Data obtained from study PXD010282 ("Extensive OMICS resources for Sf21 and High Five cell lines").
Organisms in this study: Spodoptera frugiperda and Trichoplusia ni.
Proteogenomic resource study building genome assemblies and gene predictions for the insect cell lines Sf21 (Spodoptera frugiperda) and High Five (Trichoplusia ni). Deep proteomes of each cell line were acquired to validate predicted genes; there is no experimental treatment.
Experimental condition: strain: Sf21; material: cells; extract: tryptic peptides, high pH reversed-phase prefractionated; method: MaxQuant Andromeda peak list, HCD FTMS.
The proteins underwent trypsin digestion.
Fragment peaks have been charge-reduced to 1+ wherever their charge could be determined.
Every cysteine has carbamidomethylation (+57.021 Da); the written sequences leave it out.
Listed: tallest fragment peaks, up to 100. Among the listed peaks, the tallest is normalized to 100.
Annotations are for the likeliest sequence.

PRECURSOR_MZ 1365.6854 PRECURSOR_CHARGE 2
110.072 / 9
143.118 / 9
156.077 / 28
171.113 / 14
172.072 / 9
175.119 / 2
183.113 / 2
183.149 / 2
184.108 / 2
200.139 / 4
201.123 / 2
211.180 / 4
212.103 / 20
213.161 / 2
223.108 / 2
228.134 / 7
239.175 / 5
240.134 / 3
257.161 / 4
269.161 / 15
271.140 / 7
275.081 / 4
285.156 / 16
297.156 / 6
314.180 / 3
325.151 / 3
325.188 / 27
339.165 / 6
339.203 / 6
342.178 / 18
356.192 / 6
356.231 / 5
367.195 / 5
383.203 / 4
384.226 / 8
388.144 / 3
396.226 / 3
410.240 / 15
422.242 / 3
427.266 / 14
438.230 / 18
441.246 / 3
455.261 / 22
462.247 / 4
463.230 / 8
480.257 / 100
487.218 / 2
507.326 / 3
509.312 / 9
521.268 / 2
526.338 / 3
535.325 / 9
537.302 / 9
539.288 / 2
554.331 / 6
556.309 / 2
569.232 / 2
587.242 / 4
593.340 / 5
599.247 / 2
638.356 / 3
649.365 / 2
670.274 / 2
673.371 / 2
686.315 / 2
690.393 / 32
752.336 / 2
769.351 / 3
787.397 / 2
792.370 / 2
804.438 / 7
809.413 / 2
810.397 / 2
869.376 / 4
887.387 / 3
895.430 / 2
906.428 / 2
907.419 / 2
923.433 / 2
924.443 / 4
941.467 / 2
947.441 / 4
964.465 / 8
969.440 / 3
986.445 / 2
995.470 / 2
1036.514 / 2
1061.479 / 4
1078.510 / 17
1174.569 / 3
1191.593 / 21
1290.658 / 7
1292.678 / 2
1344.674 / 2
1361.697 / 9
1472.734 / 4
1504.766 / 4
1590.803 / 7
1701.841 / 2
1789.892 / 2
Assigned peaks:
110.072 → imm H
143.118 → a2+
156.077 → y1+
171.113 → b2+
172.072 → internal-GN
183.113 → internal-VT-H2O
184.108 → internal-NP-CO
200.139 → a3+
201.123 → internal-VT
212.103 → internal-NP
213.161 → internal-IV
228.134 → b3+
269.161 → y2+
271.140 → internal-VGN
275.081 → internal-NC
285.156 → internal-GNI
314.180 → a4+
325.151 → b4-NH3+
325.188 → internal-NPL
342.178 → b4+
383.203 → y3+
384.226 → internal-VGNI
388.144 → internal-TGND
422.242 → internal-NPLP
427.266 → a5+
438.230 → b5-NH3+
455.261 → b5+
462.247 → y4-H2O+
463.230 → y4-NH3+
480.257 → y4+
526.338 → a6+
535.325 → internal-PLPNL
537.302 → b6-NH3+
554.331 → b6+
593.340 → y5+
638.356 → b7-NH3+
673.371 → y6-NH3+
690.393 → y6+
804.438 → y7+
809.413 → b9-NH3+
924.443 → b10-NH3+
941.467 → b10+
947.441 → y8-NH3+
964.465 → y8+
995.470 → b11-NH3+
1061.479 → y9-NH3+
1078.510 → y9+
1174.569 → y10-NH3+
1191.593 → y10+
1290.658 → y11+
1344.674 → y12-NH3+
1361.697 → y12+
1472.734 → y13-NH3+
1590.803 → y14+
1701.841 → y15-NH3+
1789.892 → y16+
Proposed sequence: AVGNIVTGNDAQTQAVLNCNPLPNLH - 99%
Chemical formula: C115H188N36O39S | Bonds covered: 19 of 25 | Measured neutral mass: 2729.356 Da